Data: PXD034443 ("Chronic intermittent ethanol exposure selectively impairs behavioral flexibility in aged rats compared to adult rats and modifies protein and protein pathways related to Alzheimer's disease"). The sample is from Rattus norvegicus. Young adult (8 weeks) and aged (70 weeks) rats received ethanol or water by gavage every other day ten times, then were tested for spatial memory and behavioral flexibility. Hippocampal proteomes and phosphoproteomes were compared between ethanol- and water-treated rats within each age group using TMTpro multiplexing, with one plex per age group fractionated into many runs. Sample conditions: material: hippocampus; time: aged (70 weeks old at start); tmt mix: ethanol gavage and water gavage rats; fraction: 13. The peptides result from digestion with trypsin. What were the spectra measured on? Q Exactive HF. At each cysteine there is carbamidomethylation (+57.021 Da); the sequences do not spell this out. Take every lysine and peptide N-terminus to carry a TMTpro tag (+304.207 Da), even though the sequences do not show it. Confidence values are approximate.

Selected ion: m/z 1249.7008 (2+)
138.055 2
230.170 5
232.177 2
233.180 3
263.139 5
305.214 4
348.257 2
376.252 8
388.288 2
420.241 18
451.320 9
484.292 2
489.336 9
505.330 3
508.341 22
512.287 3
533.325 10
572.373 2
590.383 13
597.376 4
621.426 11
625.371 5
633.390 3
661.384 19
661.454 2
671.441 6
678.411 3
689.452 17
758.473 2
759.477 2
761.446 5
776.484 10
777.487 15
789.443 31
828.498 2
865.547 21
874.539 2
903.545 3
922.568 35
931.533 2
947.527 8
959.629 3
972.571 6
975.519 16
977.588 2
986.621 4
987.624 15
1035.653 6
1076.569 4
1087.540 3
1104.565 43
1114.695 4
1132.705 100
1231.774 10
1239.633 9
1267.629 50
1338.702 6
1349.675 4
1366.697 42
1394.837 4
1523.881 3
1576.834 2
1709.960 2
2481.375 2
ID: DIQQWEYVPLGPFLGK
Confidence: 0.99
Mods: only the fixed ones
Elemental formula: C107[13C]14H182N22[15N]4O30
Error: +0.2 ppm
Intensity explained: 77%
Bond coverage: 14 of 15
Protein: Fumarylacetoacetase (Fah, P25093)
Location: 238-253
Organism: Rattus norvegicus
Annotated peaks:
int YV 263.139
whole tag 305.214
b1 420.241
y1 451.320
a2 505.330
y2 508.341
int PLGPF 512.287
b2 533.325
y3 621.426
int PLGPFL 625.371
a3 633.390
b3 661.384
a4 761.446
b4 789.443
y5 865.547
y6 922.568
a5 947.527
b5 975.519
y7 1035.653
a6 1076.569
b6-NH3 1087.540
b6 1104.565
y8 1132.705
y9 1231.774
a7 1239.633
b7 1267.629
a8 1338.702
b8-NH3 1349.675
b8 1366.697
y10 1394.837
y11 1523.881
b10 1576.834
y12 1709.960